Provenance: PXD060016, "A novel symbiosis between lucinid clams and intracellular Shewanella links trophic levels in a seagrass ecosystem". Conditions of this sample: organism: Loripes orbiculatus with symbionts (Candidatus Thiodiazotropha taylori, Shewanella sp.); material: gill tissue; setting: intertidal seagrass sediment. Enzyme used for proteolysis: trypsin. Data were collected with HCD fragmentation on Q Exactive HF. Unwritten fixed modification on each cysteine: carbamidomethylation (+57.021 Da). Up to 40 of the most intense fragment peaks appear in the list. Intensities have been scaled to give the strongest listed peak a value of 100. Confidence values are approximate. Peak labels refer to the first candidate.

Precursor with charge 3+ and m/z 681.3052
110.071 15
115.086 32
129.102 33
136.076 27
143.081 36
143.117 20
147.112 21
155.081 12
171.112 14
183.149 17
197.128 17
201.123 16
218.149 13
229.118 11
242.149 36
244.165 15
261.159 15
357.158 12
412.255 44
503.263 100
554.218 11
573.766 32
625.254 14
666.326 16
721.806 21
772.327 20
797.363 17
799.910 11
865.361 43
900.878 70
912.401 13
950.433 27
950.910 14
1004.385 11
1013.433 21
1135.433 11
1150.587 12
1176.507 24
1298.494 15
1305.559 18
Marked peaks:
147.112: y1
218.149: y2
503.263: y5
666.326: y6
797.363: y7
1013.433: y9
1176.507: y10
721.806: y12^2+
772.327: y13^2+
865.361: y15^2+
900.878: y16^2+
143.081: b2
242.149: b3
129.102: y1-18
201.123: y2-17
115.086: a2
143.117: int. AV-28
155.081: int. PG
171.112: int. AV
357.158: int. PGMA
110.071: imm H
136.076: imm Y
Possible identities: {"AAVAGETHEYTDMYPGMAK": 0.99}
PTMs: none
Chemical formula: C88H132N22O30S2
Precursor error: +0.8 ppm
Explained intensity: 67%
Cleavages seen: 12 of 18
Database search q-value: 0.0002
Order taken from the database: G5-E6, H8-E9, T11-D12, P15-M17